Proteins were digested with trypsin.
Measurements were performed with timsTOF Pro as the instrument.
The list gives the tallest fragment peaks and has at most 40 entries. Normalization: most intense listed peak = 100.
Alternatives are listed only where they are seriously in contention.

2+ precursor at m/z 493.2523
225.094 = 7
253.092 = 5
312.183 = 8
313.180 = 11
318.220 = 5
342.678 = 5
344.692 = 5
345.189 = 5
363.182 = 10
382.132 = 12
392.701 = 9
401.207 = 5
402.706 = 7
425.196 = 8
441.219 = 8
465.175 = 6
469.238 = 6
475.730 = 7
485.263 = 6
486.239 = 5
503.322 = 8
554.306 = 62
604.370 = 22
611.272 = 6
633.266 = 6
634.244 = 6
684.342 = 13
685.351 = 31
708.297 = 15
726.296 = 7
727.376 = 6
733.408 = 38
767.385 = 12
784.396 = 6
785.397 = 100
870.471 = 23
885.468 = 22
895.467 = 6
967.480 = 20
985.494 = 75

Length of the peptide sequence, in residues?
9 amino acid residues.

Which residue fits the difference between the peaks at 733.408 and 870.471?
Observed 137.063, residue mass 137.059, matched to histidine (H).

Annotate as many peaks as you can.
503.322 y5 | 604.370 y6 | 733.408 y7 | 870.471 y8 | 253.092 b2 | 382.132 b3 | 726.296 b7 | 465.175 b4-H2O | 708.297 b7-H2O | 225.094 a2 | 985.494 precursor

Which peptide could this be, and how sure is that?
N(deam)HETSVGLK
Conf.: high, 99%

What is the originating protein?
Large ribosomal subunit protein bL25 (rplY, B8GZU9), residues 112 to 120.

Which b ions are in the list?
b2, b3 and b7.

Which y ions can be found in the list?
y5, y6, y7 and y8.